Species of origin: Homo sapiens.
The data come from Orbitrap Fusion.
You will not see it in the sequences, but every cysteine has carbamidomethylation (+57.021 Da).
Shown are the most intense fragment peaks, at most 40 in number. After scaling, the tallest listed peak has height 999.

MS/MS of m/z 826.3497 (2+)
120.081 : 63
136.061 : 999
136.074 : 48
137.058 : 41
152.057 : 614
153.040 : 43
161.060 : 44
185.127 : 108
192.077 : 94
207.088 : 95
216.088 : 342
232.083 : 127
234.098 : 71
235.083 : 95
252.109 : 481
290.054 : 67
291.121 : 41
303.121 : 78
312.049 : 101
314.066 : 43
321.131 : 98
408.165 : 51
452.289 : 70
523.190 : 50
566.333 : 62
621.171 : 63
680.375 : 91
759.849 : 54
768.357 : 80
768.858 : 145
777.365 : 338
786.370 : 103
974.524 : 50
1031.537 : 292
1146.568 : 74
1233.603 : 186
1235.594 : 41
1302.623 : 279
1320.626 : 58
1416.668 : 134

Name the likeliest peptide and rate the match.
HNS(ph)SDGFFNNGPLR(+10)
Match probability: 0.95

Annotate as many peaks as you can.
252.109 is b(2)+, 777.365 is prec-H3PO4++, 1031.537 is y(9)+, 1302.623 is y(12)-H3PO4+, 1233.603 is y(11)+, 1416.668 is y(13)-H3PO4+, 185.127 is y(1)+, 321.131 is b(3)-H3PO4+, 235.083 is b(2)-NH3+, 680.375 is y(6)+, 1146.568 is y(10)+, 234.098 is b(2)-H2O+, 452.289 is y(4)+, 621.171 is b(5)+, 120.081 is imm(F), 566.333 is y(5)+, 408.165 is b(4)-H3PO4+, 523.190 is b(5)-H3PO4+, 974.524 is y(8)+